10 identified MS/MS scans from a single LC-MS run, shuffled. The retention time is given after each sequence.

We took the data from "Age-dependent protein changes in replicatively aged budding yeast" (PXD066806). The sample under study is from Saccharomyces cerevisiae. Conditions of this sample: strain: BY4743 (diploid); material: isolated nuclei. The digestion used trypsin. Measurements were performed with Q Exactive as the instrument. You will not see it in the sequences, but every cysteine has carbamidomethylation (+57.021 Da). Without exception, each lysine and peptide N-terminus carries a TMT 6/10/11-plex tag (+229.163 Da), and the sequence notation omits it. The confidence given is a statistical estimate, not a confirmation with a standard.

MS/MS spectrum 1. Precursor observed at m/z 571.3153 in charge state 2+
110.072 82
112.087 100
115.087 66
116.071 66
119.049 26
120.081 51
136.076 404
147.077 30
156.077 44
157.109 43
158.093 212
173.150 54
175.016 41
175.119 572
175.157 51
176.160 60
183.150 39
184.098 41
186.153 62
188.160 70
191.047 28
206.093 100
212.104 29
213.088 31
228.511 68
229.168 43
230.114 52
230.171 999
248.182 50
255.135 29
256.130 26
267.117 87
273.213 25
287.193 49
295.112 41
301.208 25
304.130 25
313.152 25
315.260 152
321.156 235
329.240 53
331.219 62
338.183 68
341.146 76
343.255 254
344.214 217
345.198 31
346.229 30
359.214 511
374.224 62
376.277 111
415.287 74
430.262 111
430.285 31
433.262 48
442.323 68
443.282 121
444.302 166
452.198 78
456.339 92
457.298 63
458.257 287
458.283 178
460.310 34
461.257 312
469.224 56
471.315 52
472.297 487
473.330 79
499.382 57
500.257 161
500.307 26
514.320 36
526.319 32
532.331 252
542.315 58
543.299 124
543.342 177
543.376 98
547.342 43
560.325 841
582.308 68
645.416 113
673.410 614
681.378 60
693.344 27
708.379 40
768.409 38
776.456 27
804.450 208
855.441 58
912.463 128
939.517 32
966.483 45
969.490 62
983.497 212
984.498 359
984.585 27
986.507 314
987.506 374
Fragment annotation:
mz,ion
175.119,y1
338.183,y2
469.224,y3
582.308,y4
681.378,y5
768.409,y6
855.441,y7
287.193,b1
374.224,b2
461.257,b3
560.325,b4
673.410,b5
804.450,b6
157.109,y1-H2O
158.093,y1-NH3
321.156,y2-NH3
452.198,y3-NH3
542.315,b4-H2O
346.229,a2
433.262,a3
532.331,a4
645.416,a5
776.456,a6
112.087,immonium R-NH3
136.076,immonium Y
230.171,tag ion
Hits:
* GSSVIMYR - 99%
tR = 62.7 min

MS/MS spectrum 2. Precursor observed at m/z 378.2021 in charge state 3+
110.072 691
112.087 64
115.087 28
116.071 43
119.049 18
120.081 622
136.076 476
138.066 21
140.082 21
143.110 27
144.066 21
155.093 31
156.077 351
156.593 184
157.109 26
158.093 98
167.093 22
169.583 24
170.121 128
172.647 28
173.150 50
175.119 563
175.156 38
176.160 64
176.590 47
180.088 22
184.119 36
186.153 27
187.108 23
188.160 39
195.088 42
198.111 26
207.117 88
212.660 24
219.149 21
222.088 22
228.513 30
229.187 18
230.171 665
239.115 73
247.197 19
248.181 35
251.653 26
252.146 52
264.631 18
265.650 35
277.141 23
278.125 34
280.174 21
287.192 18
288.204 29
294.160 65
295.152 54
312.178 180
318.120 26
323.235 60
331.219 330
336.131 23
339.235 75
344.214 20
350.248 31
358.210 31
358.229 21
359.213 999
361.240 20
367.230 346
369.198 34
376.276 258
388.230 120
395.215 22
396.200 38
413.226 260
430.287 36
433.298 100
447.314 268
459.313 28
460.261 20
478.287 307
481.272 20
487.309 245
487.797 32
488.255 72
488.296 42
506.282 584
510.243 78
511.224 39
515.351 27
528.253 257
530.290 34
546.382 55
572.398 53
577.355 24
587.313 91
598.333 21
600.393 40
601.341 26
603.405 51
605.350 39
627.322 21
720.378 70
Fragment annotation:
mz,ion
175.119,y1
312.178,y2
156.593,y2^2
413.226,y3
207.117,y3^2
528.253,y4
264.631,y4^2
627.322,y5
359.213,b1
506.282,b2
605.350,b3
720.378,b4
157.109,y1-H2O
158.093,y1-NH3
295.152,y2-NH3
395.215,y3-H2O
396.200,y3-NH3
198.111,y3-H2O^2
510.243,y4-H2O
511.224,y4-NH3
331.219,a1
478.287,a2
577.355,a3
239.115,int(TH)
110.072,immonium H
112.087,immonium R-NH3
120.081,immonium F
230.171,tag ion
Hits:
* EFVDTHR - 99%
tR = 42.1 min

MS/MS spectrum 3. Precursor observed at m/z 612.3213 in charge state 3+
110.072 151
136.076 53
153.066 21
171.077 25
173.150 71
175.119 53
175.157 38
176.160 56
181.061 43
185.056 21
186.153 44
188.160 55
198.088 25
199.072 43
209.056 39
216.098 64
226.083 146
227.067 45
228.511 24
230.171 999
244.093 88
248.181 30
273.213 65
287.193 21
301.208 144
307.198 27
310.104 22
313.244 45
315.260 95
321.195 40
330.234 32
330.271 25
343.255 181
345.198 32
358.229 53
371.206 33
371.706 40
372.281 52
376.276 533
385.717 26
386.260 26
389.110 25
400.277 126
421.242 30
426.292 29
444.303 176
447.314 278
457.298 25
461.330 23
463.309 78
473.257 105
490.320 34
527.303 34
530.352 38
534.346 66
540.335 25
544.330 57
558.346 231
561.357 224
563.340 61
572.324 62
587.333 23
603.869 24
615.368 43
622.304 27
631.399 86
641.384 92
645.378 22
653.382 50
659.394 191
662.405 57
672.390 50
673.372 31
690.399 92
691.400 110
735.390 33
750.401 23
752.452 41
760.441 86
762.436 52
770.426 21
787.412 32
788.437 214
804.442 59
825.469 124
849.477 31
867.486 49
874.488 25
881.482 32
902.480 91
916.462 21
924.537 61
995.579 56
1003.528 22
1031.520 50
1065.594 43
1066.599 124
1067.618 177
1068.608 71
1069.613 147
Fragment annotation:
mz,ion
376.276,y1
447.314,y2
561.357,y3
690.399,y4
804.442,y5
343.255,b1
444.303,b2
558.346,b3
659.394,b4
788.437,b5
902.480,b6
1031.520,b7
544.330,y3-NH3
672.390,y4-H2O
673.372,y4-NH3
787.412,y5-NH3
916.462,y6-NH3
426.292,b2-H2O
540.335,b3-H2O
641.384,b4-H2O
770.426,b5-H2O
315.260,a1
530.352,a3
631.399,a4
760.441,a5
874.488,a6
1003.528,a7
230.171,tag ion
Hits:
* ITNTENENENAK - 99%
tR = 53.4 min

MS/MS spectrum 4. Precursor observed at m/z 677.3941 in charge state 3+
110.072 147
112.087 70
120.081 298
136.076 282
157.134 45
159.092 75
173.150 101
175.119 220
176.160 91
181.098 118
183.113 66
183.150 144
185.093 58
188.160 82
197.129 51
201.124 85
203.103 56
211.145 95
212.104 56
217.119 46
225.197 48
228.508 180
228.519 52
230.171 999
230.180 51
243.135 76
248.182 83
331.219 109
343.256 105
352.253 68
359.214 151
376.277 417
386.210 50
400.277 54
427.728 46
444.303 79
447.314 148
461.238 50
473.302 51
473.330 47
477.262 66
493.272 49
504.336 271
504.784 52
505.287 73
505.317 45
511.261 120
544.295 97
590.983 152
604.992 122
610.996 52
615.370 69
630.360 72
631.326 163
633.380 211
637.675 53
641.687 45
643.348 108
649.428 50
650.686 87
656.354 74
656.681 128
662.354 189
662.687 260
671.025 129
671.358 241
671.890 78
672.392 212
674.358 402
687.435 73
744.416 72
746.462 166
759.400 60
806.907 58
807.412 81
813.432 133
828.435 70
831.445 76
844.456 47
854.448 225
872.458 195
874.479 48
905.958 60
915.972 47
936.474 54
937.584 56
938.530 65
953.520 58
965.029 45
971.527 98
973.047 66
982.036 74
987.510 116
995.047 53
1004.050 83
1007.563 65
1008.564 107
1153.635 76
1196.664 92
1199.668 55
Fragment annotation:
mz,ion
376.277,y1
447.314,y2
504.336,y3
633.380,y4
746.462,y5
359.214,b1
674.358,b4
872.458,b6
971.527,b7
615.370,y4-H2O
854.448,b6-H2O
953.520,b7-H2O
1153.635,b9-H2O
331.219,a1
230.171,tag ion
Hits:
* ESLDPTVISIIEGAK - 99%
tR = 125.2 min

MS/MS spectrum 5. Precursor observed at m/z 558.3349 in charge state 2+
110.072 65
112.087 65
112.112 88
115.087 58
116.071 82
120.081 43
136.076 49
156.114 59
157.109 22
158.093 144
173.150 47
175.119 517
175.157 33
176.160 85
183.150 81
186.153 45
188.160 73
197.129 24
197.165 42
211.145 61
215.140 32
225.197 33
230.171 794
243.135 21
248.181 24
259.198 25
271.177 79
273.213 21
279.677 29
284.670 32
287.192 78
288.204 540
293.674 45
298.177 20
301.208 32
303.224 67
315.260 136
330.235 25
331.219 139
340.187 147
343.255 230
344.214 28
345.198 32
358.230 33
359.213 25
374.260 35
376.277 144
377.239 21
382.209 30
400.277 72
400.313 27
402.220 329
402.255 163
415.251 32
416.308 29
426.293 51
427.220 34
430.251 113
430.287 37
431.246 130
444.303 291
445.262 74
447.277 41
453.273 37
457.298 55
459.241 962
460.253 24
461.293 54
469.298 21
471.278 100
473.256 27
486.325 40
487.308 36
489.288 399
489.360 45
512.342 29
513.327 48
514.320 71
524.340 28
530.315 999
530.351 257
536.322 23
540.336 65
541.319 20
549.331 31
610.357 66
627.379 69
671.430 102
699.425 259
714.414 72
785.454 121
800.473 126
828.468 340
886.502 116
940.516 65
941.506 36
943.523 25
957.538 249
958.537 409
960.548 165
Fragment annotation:
mz,ion
175.119,y1
288.204,y2
627.379,y5
714.414,y6
785.454,y7
331.219,b1
402.255,b2
489.288,b3
699.425,b5
828.468,b6
157.109,y1-H2O
158.093,y1-NH3
271.177,y2-NH3
610.357,y5-NH3
471.278,b3-H2O
303.224,a1
374.260,a2
461.293,a3
671.430,a5
800.473,a6
549.331,p-H2O^2
298.177,int(SPL)
340.187,int(PLE)
427.220,int(SPLE)
453.273,int(PLEL)
112.087,immonium R-NH3
230.171,tag ion
Hits:
* TASPLELR - 98%
tR = 68.0 min

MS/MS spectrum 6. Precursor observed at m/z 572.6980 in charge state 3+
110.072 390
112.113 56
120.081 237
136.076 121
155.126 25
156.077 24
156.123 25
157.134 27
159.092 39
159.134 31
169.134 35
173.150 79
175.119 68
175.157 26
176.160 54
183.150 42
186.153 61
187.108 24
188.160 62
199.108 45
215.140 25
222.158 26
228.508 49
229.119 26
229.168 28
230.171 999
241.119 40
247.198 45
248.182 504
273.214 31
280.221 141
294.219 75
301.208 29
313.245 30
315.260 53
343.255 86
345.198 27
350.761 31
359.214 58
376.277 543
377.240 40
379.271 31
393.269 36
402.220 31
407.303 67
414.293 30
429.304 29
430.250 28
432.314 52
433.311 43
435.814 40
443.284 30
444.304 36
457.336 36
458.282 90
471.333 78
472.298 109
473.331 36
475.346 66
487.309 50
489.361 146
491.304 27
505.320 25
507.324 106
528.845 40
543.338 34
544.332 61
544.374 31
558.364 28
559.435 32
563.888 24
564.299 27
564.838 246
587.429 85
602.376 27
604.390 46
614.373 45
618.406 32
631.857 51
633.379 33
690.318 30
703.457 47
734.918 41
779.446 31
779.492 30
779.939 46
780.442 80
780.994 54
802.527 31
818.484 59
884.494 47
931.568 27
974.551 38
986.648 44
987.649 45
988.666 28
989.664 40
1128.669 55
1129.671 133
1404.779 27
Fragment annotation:
mz,ion
376.277,y1
489.361,y2
703.457,y4
818.484,y5
931.568,y6
1129.671,y8
587.429,b1
294.219,b1^2
393.269,b3^2
507.324,b5^2
1128.669,b6
564.838,b6^2
614.373,b7^2
559.435,a1
230.171,tag ion
Hits:
* KPTLDDVLK - 99%
tR = 123.4 min

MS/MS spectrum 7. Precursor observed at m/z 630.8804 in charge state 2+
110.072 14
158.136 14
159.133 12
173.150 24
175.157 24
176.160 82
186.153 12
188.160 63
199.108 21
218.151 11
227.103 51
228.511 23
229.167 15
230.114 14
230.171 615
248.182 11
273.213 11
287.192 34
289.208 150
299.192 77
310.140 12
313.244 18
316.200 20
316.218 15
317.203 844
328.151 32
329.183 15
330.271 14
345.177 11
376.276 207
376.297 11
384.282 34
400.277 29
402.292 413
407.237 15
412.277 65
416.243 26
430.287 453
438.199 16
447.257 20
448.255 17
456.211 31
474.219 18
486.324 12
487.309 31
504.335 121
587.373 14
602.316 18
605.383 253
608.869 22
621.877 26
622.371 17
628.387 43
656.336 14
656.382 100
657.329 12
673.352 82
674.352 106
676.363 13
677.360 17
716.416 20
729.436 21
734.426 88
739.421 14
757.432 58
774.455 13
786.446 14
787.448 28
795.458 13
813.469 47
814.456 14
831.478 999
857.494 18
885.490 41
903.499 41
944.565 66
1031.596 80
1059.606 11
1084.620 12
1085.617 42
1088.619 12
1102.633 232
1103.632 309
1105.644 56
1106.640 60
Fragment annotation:
mz,ion
376.276,y1
504.335,y2
605.383,y3
734.426,y4
831.478,y5
416.243,y5^2
944.565,y6
317.203,b1
430.287,b2
656.382,b4
757.432,b5
885.490,b6
486.324,y2-H2O
487.309,y2-NH3
587.373,y3-H2O
716.416,y4-H2O
813.469,y5-H2O
814.456,y5-NH3
407.237,y5-H2O^2
412.277,b2-H2O
739.421,b5-H2O
289.208,a1
402.292,a2
628.387,a4
729.436,a5
857.494,a6
621.877,p-H2O^2
622.371,p-NH3^2
199.108,int(PE-CO)
227.103,int(PE)
230.114,int(TQ)
310.140,int(PET-H2O)
328.151,int(PET)
456.211,int(PETQ)
230.171,tag ion
Hits:
* SIPETQK - 99%
tR = 56.3 min

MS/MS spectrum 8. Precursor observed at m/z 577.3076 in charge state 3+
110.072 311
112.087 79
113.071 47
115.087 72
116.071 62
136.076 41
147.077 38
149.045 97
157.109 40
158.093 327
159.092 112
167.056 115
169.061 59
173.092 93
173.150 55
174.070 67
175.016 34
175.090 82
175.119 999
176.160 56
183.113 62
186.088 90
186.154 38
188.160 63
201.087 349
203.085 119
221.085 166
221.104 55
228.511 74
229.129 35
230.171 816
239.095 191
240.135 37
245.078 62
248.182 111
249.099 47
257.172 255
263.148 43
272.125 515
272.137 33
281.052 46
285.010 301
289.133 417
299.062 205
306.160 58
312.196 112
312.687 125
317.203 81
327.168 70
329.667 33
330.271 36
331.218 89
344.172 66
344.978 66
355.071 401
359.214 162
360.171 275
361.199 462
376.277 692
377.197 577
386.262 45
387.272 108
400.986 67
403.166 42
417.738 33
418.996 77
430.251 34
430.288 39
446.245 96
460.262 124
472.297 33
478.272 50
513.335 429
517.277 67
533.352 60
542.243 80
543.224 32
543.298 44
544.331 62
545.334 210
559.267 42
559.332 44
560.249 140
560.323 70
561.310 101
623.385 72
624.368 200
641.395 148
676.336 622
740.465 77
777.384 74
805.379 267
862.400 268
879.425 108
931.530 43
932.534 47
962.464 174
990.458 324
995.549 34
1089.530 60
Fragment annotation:
mz,ion
376.277,y1
513.335,y2
257.172,y2^2
641.395,y3
740.465,y4
359.214,b1
460.262,b2
561.310,b3
676.336,b4
805.379,b5
862.400,b6
990.458,b7
1089.530,b8
623.385,y3-H2O
624.368,y3-NH3
312.687,y3-NH3^2
543.298,b3-H2O
331.218,a1
777.384,a5
962.464,a7
110.072,immonium H
230.171,tag ion
Hits:
* ETTDEGQVQHK - 99%
tR = 39.2 min

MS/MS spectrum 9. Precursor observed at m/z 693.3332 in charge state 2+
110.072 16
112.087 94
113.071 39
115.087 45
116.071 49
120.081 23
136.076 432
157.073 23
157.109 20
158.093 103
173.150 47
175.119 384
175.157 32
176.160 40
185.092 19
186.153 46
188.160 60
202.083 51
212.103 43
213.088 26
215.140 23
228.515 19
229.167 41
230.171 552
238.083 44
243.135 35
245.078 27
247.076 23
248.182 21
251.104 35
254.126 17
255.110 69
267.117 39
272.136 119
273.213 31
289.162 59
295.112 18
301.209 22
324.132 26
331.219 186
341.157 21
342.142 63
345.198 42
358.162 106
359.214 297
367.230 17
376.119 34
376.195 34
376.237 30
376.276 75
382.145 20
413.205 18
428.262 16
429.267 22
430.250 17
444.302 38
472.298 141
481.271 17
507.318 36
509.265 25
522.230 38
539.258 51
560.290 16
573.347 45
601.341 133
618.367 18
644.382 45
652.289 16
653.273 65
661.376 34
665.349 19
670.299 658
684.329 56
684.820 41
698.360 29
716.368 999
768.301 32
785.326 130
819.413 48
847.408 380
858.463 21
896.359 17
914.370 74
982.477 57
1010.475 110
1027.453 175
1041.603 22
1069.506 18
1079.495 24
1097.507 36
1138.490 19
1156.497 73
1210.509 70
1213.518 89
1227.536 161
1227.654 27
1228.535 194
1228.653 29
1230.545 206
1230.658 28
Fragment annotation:
mz,ion
175.119,y1
289.162,y2
376.195,y3
539.258,y4
670.299,y5
785.326,y6
914.370,y7
1027.453,y8
359.214,b1
472.298,b2
601.341,b3
716.368,b4
847.408,b5
1010.475,b6
1097.507,b7
157.109,y1-H2O
158.093,y1-NH3
272.136,y2-NH3
522.230,y4-NH3
652.289,y5-H2O
653.273,y5-NH3
768.301,y6-NH3
896.359,y7-H2O
698.360,b4-H2O
1079.495,b7-H2O
331.219,a1
444.302,a2
573.347,a3
819.413,a5
982.477,a6
1069.506,a7
684.329,p-H2O^2
684.820,p-NH3^2
202.083,int(SN)
215.140,int(LE-CO)
243.135,int(LE)
245.078,int(ED)
247.076,int(DM)
251.104,int(YS)
267.117,int(MY-CO)
295.112,int(MY)
358.162,int(LED)
376.119,int(EDM)
382.145,int(MYS)
112.087,immonium R-NH3
136.076,immonium Y
230.171,tag ion
Hits:
* ELEDMYSNR - 99%
tR = 72.6 min

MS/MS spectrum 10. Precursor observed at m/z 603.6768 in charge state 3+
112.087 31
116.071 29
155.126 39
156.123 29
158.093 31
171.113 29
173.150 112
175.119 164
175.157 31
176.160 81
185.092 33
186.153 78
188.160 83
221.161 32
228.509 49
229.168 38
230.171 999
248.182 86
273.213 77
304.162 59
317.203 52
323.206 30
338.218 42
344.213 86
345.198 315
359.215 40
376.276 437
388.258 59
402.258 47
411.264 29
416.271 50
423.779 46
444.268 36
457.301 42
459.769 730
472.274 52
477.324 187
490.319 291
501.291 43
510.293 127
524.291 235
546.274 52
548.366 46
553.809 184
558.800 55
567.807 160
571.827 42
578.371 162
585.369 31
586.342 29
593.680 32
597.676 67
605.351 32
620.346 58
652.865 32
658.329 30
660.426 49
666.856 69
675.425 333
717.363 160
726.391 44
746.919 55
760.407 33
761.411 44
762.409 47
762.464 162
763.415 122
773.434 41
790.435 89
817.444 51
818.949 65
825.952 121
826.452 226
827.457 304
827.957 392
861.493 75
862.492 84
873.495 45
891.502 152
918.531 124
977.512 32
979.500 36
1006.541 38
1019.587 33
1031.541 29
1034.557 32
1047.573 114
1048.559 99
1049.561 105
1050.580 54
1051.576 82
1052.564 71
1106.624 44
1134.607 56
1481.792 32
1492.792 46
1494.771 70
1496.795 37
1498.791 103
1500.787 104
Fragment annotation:
mz,ion
376.276,y1
477.324,y2
578.371,y3
675.425,y4
338.218,y4^2
762.464,y5
891.502,y6
746.919,y9^2
317.203,b1
402.258,b3^2
918.531,b4
459.769,b4^2
1047.573,b5
524.291,b5^2
1134.607,b6
567.807,b6^2
666.856,b8^2
873.495,y6-H2O
558.800,b6-H2O^2
597.676,p-H2O^3
230.171,tag ion
Hits:
* SKEDESPTTK - 99%
tR = 44.7 min